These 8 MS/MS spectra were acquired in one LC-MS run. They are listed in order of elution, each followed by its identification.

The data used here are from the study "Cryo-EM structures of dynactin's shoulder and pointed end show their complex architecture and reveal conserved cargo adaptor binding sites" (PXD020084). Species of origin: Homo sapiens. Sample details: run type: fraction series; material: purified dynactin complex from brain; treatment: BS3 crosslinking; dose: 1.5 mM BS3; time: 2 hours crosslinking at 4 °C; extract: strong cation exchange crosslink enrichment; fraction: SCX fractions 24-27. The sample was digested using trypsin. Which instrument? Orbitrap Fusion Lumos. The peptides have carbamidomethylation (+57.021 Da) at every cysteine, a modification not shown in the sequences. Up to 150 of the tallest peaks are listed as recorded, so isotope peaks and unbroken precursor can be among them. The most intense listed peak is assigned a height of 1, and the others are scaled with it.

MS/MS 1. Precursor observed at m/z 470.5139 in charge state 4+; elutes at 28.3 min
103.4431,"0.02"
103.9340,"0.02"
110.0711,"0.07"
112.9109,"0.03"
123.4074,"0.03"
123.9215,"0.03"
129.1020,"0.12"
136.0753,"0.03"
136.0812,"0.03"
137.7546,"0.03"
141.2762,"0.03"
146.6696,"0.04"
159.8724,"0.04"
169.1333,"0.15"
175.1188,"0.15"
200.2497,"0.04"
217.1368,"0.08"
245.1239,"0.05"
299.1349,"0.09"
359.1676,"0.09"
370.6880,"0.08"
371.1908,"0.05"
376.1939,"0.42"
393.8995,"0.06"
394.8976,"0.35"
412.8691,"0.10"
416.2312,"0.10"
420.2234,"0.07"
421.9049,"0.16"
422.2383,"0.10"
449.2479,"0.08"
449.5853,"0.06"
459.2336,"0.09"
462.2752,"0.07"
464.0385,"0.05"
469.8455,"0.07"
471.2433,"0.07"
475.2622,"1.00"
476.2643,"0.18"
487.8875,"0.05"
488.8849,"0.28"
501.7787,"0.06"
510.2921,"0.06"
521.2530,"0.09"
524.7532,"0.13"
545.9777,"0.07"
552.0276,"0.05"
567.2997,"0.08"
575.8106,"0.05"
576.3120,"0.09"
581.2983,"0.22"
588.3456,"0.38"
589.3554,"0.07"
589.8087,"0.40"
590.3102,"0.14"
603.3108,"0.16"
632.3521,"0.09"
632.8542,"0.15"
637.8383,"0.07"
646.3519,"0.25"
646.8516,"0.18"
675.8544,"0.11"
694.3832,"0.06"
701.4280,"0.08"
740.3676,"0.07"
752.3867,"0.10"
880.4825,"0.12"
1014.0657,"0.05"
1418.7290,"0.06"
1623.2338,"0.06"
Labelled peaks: {"110.0711": "H immonium", "175.1188": "y1", "217.1368": "a2", "245.1239": "y2-NH3", "299.1349": "int PSN", "359.1676": "y3-NH3", "376.1939": "y3", "475.2622": "y4", "476.2643": "y4 iso1", "581.2983": "b10-NH3++", "588.3456": "y5", "589.8087": "b10++", "590.3102": "b10++ iso1", "637.8383": "b11-NH3++", "646.3519": "b11++", "646.8516": "b11++ iso1", "694.3832": "b12-NH3++", "701.4280": "y6", "752.3867": "b6", "880.4825": "b7"}
Peptide: IMHRDVKPSNILVNSR
P(correct): 90%

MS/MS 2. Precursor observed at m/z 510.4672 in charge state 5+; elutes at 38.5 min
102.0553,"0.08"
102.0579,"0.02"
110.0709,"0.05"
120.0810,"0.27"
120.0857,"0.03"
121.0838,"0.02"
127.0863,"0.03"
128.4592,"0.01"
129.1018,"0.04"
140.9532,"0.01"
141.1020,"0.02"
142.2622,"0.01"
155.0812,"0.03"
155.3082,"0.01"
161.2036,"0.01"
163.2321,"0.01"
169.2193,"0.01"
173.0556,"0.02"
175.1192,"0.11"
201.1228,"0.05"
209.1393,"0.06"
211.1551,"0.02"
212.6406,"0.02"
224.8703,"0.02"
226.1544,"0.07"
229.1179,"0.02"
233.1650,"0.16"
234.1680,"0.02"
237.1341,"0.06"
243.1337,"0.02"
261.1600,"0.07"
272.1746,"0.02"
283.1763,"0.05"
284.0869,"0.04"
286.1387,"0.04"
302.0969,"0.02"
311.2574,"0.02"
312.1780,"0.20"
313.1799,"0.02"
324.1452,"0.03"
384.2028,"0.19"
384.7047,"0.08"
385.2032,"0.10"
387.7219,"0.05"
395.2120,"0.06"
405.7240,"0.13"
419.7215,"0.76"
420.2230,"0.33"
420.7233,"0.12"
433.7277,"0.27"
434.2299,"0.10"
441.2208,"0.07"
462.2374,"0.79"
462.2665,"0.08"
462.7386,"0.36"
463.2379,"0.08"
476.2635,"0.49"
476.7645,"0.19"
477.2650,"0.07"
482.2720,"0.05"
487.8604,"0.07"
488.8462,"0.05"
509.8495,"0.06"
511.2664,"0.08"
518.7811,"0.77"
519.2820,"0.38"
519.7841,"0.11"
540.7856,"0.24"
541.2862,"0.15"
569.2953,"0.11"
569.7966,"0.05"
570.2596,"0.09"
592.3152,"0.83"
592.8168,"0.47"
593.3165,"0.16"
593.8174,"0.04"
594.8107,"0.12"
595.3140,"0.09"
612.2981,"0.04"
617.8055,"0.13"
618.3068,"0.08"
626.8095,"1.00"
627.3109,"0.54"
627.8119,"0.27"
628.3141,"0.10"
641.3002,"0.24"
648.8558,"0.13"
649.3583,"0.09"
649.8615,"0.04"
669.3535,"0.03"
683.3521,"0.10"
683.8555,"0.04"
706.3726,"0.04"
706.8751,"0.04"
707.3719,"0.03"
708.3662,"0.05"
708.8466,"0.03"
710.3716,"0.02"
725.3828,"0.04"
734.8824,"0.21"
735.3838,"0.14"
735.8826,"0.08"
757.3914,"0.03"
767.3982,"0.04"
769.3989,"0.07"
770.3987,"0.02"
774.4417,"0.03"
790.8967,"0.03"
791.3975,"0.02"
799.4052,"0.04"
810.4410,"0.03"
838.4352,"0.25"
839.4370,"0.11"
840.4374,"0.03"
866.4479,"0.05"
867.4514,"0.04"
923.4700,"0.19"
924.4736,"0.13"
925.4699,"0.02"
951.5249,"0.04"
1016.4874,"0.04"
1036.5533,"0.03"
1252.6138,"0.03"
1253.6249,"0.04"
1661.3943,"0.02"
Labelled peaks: {"102.0553": "E immonium", "110.0709": "H immonium", "120.0810": "F immonium", "121.0838": "F immonium iso1", "127.0863": "int GP-CO", "155.0812": "int GP", "173.0556": "int GD", "175.1192": "y1", "201.1228": "int DI-CO", "209.1393": "a2", "226.1544": "int PK", "229.1179": "int DI", "233.1650": "int IF-CO", "234.1680": "int IF-CO iso1", "237.1341": "b2", "243.1337": "int LE", "261.1600": "int IF", "283.1763": "int GPK", "284.0869": "int EGD-H2O", "286.1387": "int GDI", "302.0969": "int EGD", "312.1780": "y2", "313.1799": "y2 iso1", "384.2028": "b7++", "384.7047": "b7++ iso1", "395.2120": "y10+++", "419.7215": "b8++", "420.2230": "b8++ iso1", "420.7233": "b8++ iso2", "433.7277": "y7++", "434.2299": "y7++ iso1", "441.2208": "y3", "462.2374": "y8++", "462.7386": "y8++ iso1", "463.2379": "y8++ iso2", "476.2635": "b9++", "476.7645": "b9++ iso1", "477.2650": "b9++ iso2", "518.7811": "y9++", "519.2820": "y9++ iso1", "519.7841": "y9++ iso2", "540.7856": "b10++", "541.2862": "b10++ iso1", "569.2953": "b11++", "569.7966": "b11++ iso1", "570.2596": "y4", "592.3152": "y10++", "592.8168": "y10++ iso1", "593.3165": "y10++ iso2", "593.8174": "y10++ iso3", "617.8055": "b12-H2O++", "618.3068": "b12-H2O++ iso1", "626.8095": "b12++", "627.3109": "b12++ iso1", "627.8119": "b12++ iso2", "628.3141": "b12++ iso3", "641.3002": "y5", "648.8558": "y11++", "649.3583": "y11++ iso1", "649.8615": "y11++ iso2", "683.3521": "b13++", "683.8555": "b13++ iso1", "706.3726": "y12++", "706.8751": "y12++ iso1", "707.3719": "y12++ iso2", "710.3716": "b6", "734.8824": "y13++", "735.3838": "y13++ iso1", "735.8826": "y13++ iso2", "767.3982": "b7", "769.3989": "y6", "770.3987": "y6 iso1", "774.4417": "b8-CH4SO", "790.8967": "y14-NH3++", "791.3975": "y14-NH3++ iso1", "799.4052": "y14++", "810.4410": "a8", "838.4352": "b8", "839.4370": "b8 iso1", "840.4374": "b8 iso2", "866.4479": "y7", "867.4514": "y7 iso1", "923.4700": "y8", "924.4736": "y8 iso1", "925.4699": "y8 iso2", "951.5249": "b9", "1036.5533": "y9", "1252.6138": "b12", "1253.6249": "b12 iso1"}
Peptide: HVRVM[+15.9949]AGALEGDIFIGPKAEEHR
P(correct): 99%

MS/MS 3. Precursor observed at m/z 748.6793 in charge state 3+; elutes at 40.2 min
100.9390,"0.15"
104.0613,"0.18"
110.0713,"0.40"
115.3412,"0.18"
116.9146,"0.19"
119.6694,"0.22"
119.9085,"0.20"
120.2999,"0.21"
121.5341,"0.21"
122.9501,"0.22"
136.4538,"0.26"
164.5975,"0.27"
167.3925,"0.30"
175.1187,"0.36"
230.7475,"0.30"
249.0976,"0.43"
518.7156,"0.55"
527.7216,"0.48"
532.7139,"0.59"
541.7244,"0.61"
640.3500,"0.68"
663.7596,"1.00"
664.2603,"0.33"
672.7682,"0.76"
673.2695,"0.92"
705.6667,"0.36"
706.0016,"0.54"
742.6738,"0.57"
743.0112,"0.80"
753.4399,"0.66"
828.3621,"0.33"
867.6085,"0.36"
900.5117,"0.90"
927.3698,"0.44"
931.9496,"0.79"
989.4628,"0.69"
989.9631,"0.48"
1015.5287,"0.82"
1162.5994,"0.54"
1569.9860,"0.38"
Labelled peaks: {"110.0713": "H immonium", "175.1187": "y1", "249.0976": "b2-H2O", "532.7139": "b8-H2O++", "541.7244": "b8++", "640.3500": "y5", "663.7596": "b10-H2O++", "664.2603": "b10-H2O++ iso1", "672.7682": "b10++", "673.2695": "b10++ iso1", "705.6667": "y16+++", "706.0016": "y16+++ iso1", "742.6738": "parent-H2O+++", "743.0112": "parent-H2O+++ iso1", "753.4399": "y6", "900.5117": "y7", "927.3698": "b7-H2O", "931.9496": "y14++", "989.4628": "y15++", "989.9631": "y15++ iso1", "1015.5287": "y8", "1162.5994": "y9"}
Peptide: EHDYRDEHFDFIQSHIR
P(correct): 99%

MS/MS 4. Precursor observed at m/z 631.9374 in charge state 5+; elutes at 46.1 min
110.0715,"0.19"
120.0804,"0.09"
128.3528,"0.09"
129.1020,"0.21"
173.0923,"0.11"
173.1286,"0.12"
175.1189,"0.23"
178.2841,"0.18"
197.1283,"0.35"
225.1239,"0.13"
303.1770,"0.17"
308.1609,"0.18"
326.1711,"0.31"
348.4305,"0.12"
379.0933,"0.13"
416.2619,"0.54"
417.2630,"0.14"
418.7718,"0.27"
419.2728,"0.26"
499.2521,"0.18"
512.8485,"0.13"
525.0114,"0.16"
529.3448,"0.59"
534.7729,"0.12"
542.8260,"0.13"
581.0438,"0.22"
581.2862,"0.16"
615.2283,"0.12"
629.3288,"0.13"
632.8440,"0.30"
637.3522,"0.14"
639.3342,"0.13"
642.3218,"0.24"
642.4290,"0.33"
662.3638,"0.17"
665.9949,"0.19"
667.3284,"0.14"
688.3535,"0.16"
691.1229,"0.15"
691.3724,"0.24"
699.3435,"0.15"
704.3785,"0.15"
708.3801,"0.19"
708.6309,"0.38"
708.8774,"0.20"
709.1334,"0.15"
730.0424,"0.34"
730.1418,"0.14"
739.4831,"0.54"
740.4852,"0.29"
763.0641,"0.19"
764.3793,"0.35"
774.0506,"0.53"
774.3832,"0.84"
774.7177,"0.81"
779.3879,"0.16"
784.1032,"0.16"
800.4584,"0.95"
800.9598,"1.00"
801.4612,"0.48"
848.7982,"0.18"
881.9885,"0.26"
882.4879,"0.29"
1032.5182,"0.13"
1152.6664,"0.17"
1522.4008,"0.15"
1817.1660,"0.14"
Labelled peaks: {"110.0715": "H immonium", "173.0923": "int TA", "175.1189": "y1", "197.1283": "a2", "225.1239": "b2", "303.1770": "y2", "308.1609": "b3-H2O", "326.1711": "b3", "416.2619": "y3", "417.2630": "y3 iso1", "418.7718": "y7++", "419.2728": "y7++ iso1", "529.3448": "y4", "642.4290": "y5", "688.3535": "b13-H2O++", "739.4831": "y6", "740.4852": "y6 iso1", "774.0506": "b21+++", "774.3832": "b21+++ iso1", "774.7177": "b21+++ iso2", "784.1032": "y20+++", "800.4584": "y14++", "800.9598": "y14++ iso1", "801.4612": "y14++ iso2", "848.7982": "y22+++", "881.9885": "y15++", "882.4879": "y15++ iso1"}
Peptide: [-17.0265]-QLTANTGHTIHVHYPGNRQPNPPLILQR
P(correct): 90%

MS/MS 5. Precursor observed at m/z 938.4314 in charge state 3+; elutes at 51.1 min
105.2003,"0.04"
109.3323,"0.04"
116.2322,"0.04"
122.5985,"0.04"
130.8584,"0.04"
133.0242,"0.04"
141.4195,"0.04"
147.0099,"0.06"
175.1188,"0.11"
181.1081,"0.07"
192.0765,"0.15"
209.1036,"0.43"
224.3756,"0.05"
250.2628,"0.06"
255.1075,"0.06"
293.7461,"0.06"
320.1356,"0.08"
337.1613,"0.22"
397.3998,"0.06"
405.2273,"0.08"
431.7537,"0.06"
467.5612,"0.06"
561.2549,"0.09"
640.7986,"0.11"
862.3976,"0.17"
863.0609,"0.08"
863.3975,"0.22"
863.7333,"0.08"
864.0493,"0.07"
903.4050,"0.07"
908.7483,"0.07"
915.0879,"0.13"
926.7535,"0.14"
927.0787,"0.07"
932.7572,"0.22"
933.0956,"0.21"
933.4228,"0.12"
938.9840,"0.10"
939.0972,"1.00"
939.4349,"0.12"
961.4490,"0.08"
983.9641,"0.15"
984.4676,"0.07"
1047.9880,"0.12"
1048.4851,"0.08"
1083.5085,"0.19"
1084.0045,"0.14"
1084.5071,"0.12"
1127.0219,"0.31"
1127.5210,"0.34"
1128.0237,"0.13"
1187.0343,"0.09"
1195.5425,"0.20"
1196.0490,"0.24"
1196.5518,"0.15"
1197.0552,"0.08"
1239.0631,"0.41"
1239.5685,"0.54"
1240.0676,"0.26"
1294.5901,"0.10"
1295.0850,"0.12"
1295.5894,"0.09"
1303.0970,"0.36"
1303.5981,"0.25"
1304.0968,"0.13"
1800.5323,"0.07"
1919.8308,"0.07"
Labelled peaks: {"175.1188": "y1", "181.1081": "a2", "209.1036": "b2", "320.1356": "b3-NH3", "337.1613": "b3", "405.2273": "y3", "561.2549": "b5", "640.7986": "y10++", "862.3976": "y14++", "932.7572": "parent-NH3+++", "933.0956": "parent-NH3+++ iso1", "933.4228": "parent-NH3+++ iso2", "961.4490": "b9", "1047.9880": "y17++", "1048.4851": "y17++ iso1", "1083.5085": "y18++", "1084.0045": "y18++ iso1", "1084.5071": "y18++ iso2", "1127.0219": "y19++", "1127.5210": "y19++ iso1", "1128.0237": "y19++ iso2", "1187.0343": "y20-NH3++", "1195.5425": "y20++", "1196.0490": "y20++ iso1", "1196.5518": "y20++ iso2", "1197.0552": "y20++ iso3", "1239.0631": "y21++", "1239.5685": "y21++ iso1", "1240.0676": "y21++ iso2", "1294.5901": "y22-NH3++", "1295.0850": "y22-NH3++ iso1", "1295.5894": "y22-NH3++ iso2", "1303.0970": "y22++", "1303.5981": "y22++ iso1", "1304.0968": "y22++ iso2"}
Peptide: AHQSHSAEIESQIDRICEMGEVMR
P(correct): 90%

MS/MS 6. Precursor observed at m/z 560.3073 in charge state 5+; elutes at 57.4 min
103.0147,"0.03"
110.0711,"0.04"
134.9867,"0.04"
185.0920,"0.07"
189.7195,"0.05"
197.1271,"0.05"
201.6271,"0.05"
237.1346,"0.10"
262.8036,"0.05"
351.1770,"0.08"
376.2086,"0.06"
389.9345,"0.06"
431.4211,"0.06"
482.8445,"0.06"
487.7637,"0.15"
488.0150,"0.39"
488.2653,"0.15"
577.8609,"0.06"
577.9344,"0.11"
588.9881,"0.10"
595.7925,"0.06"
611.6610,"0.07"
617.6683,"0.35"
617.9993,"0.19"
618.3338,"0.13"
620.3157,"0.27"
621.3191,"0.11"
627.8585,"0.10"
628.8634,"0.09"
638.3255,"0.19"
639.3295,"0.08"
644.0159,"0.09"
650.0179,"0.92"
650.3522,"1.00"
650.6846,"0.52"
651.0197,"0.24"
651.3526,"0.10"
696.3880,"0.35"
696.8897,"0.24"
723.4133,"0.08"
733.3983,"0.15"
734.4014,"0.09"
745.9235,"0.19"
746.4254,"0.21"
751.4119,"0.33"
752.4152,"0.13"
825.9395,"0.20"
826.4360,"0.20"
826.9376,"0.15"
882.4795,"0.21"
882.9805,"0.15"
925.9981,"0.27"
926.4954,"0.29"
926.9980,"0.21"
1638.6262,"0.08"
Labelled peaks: {"110.0711": "H immonium", "185.0920": "int PS", "197.1271": "int VP", "237.1346": "b2", "351.1770": "b3", "376.2086": "b7++", "617.6683": "y15+++", "617.9993": "y15+++ iso1", "618.3338": "y15+++ iso2", "620.3157": "b6-H2O", "621.3191": "b6-H2O iso1", "627.8585": "y10++", "638.3255": "b6", "639.3295": "b6 iso1", "650.0179": "y16+++", "650.3522": "y16+++ iso1", "650.6846": "y16+++ iso2", "651.0197": "y16+++ iso3", "696.3880": "y11++", "696.8897": "y11++ iso1", "723.4133": "a7", "733.3983": "b7-H2O", "734.4014": "b7-H2O iso1", "745.9235": "y12++", "746.4254": "y12++ iso1", "751.4119": "b7", "752.4152": "b7 iso1", "825.9395": "y13++", "826.4360": "y13++ iso1", "826.9376": "y13++ iso2", "882.4795": "y14++", "882.9805": "y14++ iso1", "925.9981": "y15++", "926.4954": "y15++ iso1", "926.9980": "y15++ iso2"}
Peptide: HVNLSSLVPSLCVHLCSSHLLLRR
P(correct): 90%

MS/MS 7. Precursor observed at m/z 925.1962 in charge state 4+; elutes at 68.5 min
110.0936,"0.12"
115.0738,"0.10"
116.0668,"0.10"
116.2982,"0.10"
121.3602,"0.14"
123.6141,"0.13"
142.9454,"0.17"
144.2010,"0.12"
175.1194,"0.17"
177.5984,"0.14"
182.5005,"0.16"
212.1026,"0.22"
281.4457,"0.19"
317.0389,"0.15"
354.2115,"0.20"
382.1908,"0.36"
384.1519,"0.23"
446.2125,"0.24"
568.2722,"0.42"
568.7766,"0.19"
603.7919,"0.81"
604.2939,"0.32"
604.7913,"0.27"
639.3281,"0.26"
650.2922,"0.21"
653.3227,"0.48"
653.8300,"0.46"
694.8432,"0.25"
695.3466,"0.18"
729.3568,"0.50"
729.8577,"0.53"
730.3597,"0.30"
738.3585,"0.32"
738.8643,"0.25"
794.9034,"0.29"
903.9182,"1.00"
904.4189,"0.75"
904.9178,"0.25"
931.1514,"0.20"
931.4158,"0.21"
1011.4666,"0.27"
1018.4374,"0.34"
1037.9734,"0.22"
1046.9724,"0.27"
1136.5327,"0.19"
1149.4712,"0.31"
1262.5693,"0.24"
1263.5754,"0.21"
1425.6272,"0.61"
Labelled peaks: {"175.1194": "y1", "212.1026": "int PN", "382.1908": "b3", "384.1519": "int DPNG", "568.2722": "b10++", "568.7766": "b10++ iso1", "603.7919": "b11++", "604.2939": "b11++ iso1", "604.7913": "b11++ iso2", "650.2922": "y5", "653.3227": "b12++", "653.8300": "b12++ iso1", "694.8432": "b13-H2O++", "695.3466": "b13-H2O++ iso1", "738.3585": "b14-H2O++", "738.8643": "b14-H2O++ iso1", "794.9034": "b15-H2O++", "903.9182": "y16++", "904.4189": "y16++ iso1", "904.9178": "y16++ iso2", "1018.4374": "y9", "1037.9734": "y19-NH3++", "1149.4712": "y10", "1262.5693": "y11", "1263.5754": "y11 iso1", "1425.6272": "y12"}
Peptide: MIHSMVAHLDAVTSLAVDPNGIYLMSGSHDCSIR
P(correct): 90%

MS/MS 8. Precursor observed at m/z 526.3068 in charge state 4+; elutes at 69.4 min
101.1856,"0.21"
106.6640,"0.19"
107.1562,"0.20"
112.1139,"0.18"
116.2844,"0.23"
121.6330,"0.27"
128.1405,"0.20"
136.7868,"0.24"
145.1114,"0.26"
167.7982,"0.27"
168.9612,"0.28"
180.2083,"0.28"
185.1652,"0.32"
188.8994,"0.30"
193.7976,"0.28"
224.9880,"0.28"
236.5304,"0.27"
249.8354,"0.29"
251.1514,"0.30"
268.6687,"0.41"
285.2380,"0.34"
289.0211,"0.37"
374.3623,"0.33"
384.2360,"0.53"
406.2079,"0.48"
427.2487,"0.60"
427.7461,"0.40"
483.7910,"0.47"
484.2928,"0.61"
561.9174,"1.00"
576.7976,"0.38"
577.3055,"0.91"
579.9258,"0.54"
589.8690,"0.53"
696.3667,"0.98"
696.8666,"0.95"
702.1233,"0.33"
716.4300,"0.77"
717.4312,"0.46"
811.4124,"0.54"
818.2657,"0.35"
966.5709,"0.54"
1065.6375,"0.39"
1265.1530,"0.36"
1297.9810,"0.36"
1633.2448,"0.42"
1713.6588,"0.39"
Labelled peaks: {"384.2360": "b3", "406.2079": "b7++", "427.2487": "y7++", "427.7461": "y7++ iso1", "483.7910": "y8++", "589.8690": "y10++", "716.4300": "y6", "717.4312": "y6 iso1", "811.4124": "b7", "966.5709": "y8", "1065.6375": "y9"}
Peptide: LRNPTNDLLVLHLSDLIR
P(correct): 90%